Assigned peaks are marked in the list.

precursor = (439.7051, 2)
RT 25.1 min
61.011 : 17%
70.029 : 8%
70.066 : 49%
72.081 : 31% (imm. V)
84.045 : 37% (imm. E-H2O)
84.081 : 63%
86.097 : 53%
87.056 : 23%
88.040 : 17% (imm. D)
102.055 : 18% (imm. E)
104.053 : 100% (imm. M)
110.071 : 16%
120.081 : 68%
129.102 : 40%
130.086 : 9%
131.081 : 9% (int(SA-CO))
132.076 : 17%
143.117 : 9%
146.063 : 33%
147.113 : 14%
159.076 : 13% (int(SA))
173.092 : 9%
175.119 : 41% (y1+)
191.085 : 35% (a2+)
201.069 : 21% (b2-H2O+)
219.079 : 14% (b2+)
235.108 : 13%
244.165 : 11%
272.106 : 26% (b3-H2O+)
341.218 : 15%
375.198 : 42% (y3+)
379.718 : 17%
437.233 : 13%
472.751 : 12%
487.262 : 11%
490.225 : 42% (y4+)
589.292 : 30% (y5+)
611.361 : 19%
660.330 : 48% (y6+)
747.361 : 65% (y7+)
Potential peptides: {"MSAVDAER": "99%"}
Calculated monoisotopic mass: 877.3964 Da
Error: -0.8 ppm
Explained intensity: 52%
Measured neutral mass: 877.396 Da
Order taken from the database: A6-E7

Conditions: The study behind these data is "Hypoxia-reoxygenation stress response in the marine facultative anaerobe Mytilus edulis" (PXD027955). Source organism: Mytilus edulis. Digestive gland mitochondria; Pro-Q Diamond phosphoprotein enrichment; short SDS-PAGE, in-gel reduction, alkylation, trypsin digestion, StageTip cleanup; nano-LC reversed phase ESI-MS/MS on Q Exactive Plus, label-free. Sample details: material: digestive gland mitochondria; extract: phosphoprotein enrichment; treatment: normoxic control. The protein sample was treated with trypsin for digestion.